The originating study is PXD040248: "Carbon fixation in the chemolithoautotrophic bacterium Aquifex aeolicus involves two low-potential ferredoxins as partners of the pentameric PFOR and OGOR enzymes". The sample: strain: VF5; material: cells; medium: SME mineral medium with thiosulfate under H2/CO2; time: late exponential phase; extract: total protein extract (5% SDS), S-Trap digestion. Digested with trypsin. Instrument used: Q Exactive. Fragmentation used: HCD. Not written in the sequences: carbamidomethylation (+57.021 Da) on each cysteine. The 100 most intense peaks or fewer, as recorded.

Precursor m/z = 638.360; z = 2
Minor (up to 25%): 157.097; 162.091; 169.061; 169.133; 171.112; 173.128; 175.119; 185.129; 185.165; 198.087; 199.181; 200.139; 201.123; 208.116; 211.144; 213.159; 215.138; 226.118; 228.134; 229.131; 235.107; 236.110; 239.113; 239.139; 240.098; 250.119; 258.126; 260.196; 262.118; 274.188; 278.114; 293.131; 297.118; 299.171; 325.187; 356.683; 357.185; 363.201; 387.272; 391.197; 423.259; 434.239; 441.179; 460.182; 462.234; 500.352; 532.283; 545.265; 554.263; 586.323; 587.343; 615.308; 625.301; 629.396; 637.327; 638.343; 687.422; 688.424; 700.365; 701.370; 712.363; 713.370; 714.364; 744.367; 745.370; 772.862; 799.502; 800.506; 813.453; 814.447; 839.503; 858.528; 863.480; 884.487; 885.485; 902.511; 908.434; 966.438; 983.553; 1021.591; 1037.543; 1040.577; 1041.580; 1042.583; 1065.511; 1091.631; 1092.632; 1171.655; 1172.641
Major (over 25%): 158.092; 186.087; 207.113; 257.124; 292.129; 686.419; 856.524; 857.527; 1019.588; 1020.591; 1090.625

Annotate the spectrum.
175.119 [y(1)], 274.188 [y(2)], 387.272 [y(3)], 500.352 [y(4)], 629.396 [y(5)], 686.419 [y(6)], 799.502 [y(7)], 856.524 [y(8)], 1019.588 [y(9)], 1090.625 [y(10)], 186.087 [b(2)], 257.124 [b(3)], 839.503 [y(8)-NH3], 169.061 [b(2)-NH3], 239.113 [b(3)-H2O], 240.098 [b(3)-NH3], 460.182 [b(5)-NH3], 158.092 [a(2)], 229.131 [a(3)], 171.112 [internal GL], 185.165 [internal LV-CO], 207.113 [internal AY-CO], 213.159 [internal LV], 228.134 [internal GLG], 235.107 [internal AY], 292.129 [internal AYG], 391.197 [internal YGLG], 208.116 [internal AY-CO iso1], 236.110 [internal AY iso1], 258.126 [b(3) iso1], 293.131 [internal AYG iso1], 687.422 [y(6) iso1], 688.424 [y(6) iso2], 800.506 [y(7) iso1], 857.527 [y(8) iso1], 858.528 [y(8) iso2], 1020.591 [y(9) iso1], 1021.591 [y(9) iso2], 1091.631 [y(10) iso1], 1092.632 [y(10) iso2]

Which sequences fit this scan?
NAAYGLGELLVR, 99%

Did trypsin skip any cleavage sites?
Zero.

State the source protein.
Phosphoenolpyruvate synthase (ppsA, O67899), residues 224 to 235.

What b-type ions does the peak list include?
b2 and b3.

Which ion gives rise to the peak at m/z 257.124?
m/z: 257.124 | Ion: b(3) | Description: the first 3 residues (NAA), charge 1+